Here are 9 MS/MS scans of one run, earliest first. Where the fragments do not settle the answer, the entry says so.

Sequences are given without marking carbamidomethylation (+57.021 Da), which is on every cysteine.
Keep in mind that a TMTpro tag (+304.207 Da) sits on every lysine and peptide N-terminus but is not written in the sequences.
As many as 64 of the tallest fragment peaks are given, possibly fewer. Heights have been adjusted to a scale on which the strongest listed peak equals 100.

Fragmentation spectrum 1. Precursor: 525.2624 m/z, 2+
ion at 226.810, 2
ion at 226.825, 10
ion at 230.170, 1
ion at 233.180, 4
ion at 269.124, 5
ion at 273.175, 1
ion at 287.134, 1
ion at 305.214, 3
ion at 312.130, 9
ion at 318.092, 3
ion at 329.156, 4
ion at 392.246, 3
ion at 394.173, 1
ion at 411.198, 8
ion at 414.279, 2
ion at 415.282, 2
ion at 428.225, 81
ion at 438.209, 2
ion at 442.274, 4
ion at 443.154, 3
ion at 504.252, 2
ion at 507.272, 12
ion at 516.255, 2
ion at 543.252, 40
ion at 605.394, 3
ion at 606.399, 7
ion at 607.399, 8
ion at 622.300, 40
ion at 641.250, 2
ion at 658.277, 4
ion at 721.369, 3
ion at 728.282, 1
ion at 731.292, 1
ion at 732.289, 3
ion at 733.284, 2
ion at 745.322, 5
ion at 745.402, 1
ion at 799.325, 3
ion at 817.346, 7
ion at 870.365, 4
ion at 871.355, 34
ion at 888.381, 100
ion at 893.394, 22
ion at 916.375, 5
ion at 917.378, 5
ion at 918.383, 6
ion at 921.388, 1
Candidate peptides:
* SDDVN[Ammonia-loss]GR (confidence 0.55)
Ion assignments: 428.225 [y4+] | 622.300 [b3+] | 543.252 [y5+] | 507.272 [b2+] | 312.130 [y3-NH3+] | 411.198 [y4-NH3+] | 329.156 [y3+] | 658.277 [y6+] | 392.246 [b1+] | 721.369 [b4+] | 305.214 [cleaved tag] | 641.250 [y6-NH3+] | 516.255 [precursor-H2O++]

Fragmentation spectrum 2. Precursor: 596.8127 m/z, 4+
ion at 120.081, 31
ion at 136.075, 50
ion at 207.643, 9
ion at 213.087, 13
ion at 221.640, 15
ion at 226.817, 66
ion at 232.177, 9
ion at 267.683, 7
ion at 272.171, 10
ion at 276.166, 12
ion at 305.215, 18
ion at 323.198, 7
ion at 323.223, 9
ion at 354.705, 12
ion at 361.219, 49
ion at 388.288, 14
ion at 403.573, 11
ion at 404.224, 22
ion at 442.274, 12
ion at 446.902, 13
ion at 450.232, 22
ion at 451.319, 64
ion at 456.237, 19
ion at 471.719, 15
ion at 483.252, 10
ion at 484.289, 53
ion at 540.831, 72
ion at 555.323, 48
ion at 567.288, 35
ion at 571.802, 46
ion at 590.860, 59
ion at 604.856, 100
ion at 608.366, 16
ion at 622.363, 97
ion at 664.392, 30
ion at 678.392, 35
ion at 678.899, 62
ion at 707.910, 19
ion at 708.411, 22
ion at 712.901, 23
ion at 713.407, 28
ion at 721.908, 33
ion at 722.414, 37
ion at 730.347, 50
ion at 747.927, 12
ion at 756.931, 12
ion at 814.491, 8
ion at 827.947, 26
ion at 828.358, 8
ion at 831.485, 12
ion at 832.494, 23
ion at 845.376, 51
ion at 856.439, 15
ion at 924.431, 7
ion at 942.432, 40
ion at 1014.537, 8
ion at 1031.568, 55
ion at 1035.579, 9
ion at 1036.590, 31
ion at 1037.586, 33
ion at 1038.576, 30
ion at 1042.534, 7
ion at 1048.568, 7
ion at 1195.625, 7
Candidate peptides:
* HEATRPLVFSPN[Deamidated]YYQTR (confidence 0.99)
PTMs: deamidation on N12 | Mass error: -1.2 ppm
Ion assignments: 604.856 [b8++] | 845.376 [y6+] | 136.075 [imm Y] | 730.347 [y5+] | 555.323 [b7++] | 942.432 [y7+] | 722.414 [b10++ M+1] | 678.392 [b9++] | 567.288 [y4+] | 721.908 [b10++] | 120.081 [imm F] | 713.407 [b10-H2O++ M+1] | 827.947 [b12++] | 712.901 [b10-H2O++] | 404.224 [y3+] | 305.215 [cleaved tag] | 471.719 [y7++] | 221.640 [b1++] | 442.274 [b1+] | 276.166 [y2+] | 403.573 [b8+++] | 828.358 [y6-NH3+]

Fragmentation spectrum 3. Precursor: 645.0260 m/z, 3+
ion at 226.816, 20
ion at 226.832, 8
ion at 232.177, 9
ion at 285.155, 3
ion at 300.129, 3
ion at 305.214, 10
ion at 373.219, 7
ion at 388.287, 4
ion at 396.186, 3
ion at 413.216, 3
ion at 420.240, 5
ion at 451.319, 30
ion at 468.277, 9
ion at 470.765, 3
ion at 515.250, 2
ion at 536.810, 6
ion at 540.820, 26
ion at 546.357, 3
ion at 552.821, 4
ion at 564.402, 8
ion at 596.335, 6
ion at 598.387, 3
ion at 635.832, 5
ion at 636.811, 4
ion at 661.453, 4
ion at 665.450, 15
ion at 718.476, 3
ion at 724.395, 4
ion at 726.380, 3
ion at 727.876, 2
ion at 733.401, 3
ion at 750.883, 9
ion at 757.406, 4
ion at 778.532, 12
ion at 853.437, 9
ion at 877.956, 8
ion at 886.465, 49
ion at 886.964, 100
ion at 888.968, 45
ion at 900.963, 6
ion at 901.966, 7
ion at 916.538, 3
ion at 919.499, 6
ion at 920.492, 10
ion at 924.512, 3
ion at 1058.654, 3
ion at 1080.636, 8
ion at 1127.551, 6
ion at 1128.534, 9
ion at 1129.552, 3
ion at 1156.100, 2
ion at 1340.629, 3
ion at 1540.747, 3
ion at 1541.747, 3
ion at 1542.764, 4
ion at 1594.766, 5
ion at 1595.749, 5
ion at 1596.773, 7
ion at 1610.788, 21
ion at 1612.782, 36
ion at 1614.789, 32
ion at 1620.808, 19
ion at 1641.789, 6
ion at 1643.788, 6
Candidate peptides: no reliable match

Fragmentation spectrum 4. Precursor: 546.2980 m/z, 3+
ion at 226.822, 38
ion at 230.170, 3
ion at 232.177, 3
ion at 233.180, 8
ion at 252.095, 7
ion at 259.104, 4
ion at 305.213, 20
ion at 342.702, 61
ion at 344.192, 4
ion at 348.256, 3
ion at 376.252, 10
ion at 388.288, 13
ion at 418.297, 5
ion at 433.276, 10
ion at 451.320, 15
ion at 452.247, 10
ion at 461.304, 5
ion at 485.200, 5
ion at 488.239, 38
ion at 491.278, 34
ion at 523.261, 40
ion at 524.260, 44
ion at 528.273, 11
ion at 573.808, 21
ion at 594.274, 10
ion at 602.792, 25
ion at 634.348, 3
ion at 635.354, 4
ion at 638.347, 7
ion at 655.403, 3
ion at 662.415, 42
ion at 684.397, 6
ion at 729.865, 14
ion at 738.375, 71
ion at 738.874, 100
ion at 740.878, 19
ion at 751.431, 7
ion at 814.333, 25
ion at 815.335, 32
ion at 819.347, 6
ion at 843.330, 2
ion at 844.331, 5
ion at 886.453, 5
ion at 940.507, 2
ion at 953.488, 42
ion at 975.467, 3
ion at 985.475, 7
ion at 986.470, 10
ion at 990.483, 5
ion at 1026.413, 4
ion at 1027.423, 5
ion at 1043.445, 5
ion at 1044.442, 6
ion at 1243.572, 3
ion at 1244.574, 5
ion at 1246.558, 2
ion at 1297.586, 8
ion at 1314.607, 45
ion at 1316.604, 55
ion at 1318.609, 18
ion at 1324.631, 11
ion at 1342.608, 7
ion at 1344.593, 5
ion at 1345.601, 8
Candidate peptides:
* ADFLSDPNK and a sodium ion in place of a proton (+21.982 Da), position not fixed by the fragments (confidence 0.40)
Ion assignments: 662.415 [y3+] | 491.278 [b2+] | 573.808 [y7++] | 305.213 [cleaved tag] | 451.320 [y1+] | 376.252 [b1+] | 751.431 [b4+] | 638.347 [b3+] | 886.453 [y5+] | 348.256 [a1+] | 975.467 [b6+]

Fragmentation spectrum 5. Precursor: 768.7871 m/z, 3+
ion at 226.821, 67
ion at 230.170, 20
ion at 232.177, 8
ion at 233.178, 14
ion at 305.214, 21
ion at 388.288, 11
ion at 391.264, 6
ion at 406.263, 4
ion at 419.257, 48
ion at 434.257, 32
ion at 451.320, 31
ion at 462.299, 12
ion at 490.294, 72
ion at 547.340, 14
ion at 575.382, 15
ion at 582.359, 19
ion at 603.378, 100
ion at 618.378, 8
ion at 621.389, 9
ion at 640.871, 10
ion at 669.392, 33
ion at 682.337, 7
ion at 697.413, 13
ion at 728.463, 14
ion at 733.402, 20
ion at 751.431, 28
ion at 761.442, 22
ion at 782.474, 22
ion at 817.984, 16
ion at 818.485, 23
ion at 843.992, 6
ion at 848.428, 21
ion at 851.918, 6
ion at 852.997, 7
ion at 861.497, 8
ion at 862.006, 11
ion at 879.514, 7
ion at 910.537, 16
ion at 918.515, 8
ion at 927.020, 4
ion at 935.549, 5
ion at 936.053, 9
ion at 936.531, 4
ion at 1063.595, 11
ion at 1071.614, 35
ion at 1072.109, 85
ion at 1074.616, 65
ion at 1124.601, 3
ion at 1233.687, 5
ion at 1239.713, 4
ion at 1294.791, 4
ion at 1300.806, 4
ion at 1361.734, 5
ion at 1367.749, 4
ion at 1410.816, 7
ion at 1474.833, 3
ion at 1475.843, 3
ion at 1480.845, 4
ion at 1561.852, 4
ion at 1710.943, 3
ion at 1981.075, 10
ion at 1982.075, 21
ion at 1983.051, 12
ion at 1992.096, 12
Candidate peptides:
* EIADDKLQLSMK via the M+1 peak (confidence 0.99)
PTMs: only the fixed ones
Ion assignments: 669.392 [y3+] | 434.257 [b1+] | 451.320 [y1+] | 818.485 [b9++ M+1] | 782.474 [y4+] | 761.442 [b8++] | 848.428 [b5+] | 305.214 [cleaved tag] | 733.402 [b4+] | 582.359 [y2+] | 817.984 [b9++] | 910.537 [y5+] | 547.340 [b2+] | 728.463 [y7++] | 697.413 [b7++] | 862.006 [b10++ M+1] | 640.871 [b6++] | 936.053 [y11++ M+1] | 918.515 [b11-NH3++] | 618.378 [b3+] | 861.497 [b10++] | 935.549 [y11++] | 927.020 [b11++] | 406.263 [a1+]

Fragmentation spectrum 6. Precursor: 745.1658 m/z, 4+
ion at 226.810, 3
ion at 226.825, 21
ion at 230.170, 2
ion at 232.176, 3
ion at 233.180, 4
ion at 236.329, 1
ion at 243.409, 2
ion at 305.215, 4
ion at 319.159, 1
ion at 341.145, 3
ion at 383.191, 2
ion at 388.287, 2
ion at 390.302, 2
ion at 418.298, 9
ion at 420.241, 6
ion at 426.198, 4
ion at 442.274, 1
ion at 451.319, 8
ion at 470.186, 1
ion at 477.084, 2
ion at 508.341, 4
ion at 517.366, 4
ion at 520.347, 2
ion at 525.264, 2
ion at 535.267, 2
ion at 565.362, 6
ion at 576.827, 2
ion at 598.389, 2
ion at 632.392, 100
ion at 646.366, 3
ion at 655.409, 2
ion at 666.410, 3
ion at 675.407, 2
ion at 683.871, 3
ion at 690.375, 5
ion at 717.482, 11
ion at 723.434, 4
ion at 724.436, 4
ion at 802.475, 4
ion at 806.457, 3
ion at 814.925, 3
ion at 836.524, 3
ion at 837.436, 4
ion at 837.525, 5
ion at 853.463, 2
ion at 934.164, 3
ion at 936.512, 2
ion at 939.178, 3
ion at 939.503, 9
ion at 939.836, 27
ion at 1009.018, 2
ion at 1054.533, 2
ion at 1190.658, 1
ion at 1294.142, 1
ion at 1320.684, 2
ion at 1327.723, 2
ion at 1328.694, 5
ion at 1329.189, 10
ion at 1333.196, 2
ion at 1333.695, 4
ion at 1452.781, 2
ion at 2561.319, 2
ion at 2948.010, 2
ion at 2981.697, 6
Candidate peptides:
* N[Deamidated]DQGKVDFDKDFFGK (confidence 0.90)
PTMs: deamidation on N1 | Mass error: +0.1 ppm
Ion assignments: 451.319 [y1+] | 420.241 [b1+] | 508.341 [y2+] | 802.475 [y4+] | 305.215 [cleaved tag] | 806.457 [y8++] | 683.871 [b7++] | 814.925 [b9++] | 535.267 [b2+] | 675.407 [y6++] | 853.463 [y14+++] | 576.827 [b5++] | 655.409 [y3+]

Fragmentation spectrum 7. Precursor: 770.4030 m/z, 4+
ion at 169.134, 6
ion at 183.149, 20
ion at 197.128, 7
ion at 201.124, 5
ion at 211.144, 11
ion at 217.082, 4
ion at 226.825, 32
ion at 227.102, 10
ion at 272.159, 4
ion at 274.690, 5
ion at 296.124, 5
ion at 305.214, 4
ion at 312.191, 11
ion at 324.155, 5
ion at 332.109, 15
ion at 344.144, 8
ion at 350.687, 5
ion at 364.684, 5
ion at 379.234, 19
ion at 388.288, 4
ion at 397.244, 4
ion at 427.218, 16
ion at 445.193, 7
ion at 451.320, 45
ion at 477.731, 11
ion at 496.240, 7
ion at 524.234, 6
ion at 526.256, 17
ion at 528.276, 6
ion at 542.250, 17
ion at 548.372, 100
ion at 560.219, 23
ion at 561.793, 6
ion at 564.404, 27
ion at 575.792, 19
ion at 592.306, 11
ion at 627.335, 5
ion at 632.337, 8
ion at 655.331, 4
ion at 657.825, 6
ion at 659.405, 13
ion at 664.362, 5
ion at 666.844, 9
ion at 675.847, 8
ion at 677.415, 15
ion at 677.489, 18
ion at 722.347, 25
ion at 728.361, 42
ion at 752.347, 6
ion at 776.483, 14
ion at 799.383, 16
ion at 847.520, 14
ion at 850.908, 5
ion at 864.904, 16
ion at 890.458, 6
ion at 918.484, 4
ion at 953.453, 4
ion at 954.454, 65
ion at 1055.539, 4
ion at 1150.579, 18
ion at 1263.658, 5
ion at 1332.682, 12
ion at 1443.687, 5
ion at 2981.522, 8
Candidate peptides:
* N[Deamidated]IVDGNHQMEPGMPESFNVLLK (confidence 0.50)
* NIVDGN[Deamidated]HQMEPGMPESFNVLLK (confidence 0.35)
The fragments leave the site open.
Ion assignments, assuming the first: 451.320 [y1+] | 564.404 [y2+] | 722.347 [b10++] | 677.489 [y3+] | 864.904 [b13++] | 799.383 [b12++] | 592.306 [b8++] | 528.276 [b7++] | 657.825 [b9++] | 1443.687 [b10+] | 918.484 [b6+] | 305.214 [cleaved tag] | 1055.539 [b7+]

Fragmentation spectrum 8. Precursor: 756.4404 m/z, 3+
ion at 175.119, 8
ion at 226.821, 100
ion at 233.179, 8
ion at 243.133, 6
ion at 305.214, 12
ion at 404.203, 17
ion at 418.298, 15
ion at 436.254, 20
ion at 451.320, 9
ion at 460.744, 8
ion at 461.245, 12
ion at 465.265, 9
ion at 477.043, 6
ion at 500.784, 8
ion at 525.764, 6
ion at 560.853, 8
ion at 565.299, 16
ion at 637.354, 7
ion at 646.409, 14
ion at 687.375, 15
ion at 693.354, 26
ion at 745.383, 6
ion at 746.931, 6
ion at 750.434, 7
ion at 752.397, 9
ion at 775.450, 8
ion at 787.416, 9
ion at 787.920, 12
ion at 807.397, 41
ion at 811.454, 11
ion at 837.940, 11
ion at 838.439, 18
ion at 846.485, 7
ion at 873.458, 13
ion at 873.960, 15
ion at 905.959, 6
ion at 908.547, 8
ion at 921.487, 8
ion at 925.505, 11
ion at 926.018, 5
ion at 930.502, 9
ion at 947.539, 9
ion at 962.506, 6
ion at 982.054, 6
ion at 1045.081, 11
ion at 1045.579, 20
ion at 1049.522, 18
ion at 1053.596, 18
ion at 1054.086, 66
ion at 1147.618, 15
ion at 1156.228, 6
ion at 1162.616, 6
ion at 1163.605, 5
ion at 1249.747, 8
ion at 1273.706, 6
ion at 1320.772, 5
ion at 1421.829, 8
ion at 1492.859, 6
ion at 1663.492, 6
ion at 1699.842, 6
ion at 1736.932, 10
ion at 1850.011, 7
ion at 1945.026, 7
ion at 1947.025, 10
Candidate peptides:
* LIDQ[Deamidated]ATAEIVETAKR (confidence 0.99)
PTMs: deamidation on Q4 | Mass error: -1.6 ppm
Ion assignments: 1147.618 [b8+] | 418.298 [b1+] | 646.409 [b3+] | 305.214 [cleaved tag] | 925.505 [y14++] | 811.454 [y12++] | 1736.932 [y13+] | 930.502 [b6-NH3+] | 947.539 [b6+] | 1421.829 [y10+] | 1249.747 [y8+] | 775.450 [b4+] | 908.547 [y5+] | 175.119 [y1+] | 560.853 [y7++] | 750.434 [precursor-H2O+++] | 1850.011 [y14+] | 846.485 [b5+] | 1492.859 [y11+] | 746.931 [y11++] | 1320.772 [y9+]

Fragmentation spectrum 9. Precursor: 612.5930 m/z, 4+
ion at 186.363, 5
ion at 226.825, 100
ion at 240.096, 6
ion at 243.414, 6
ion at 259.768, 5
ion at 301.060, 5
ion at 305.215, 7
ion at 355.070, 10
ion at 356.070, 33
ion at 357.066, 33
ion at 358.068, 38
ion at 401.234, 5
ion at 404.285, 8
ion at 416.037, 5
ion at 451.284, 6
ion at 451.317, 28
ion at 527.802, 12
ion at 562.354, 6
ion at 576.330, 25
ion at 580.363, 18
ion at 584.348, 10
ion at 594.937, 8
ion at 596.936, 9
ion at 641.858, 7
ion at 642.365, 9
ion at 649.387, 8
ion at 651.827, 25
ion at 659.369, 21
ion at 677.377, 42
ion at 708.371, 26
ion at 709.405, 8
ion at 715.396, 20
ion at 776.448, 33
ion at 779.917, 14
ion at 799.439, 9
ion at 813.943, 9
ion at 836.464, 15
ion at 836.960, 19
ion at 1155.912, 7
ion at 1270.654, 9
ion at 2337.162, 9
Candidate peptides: unidentified

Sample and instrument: Proteolysis: trypsin. The instrument in this experiment was Orbitrap Fusion Lumos.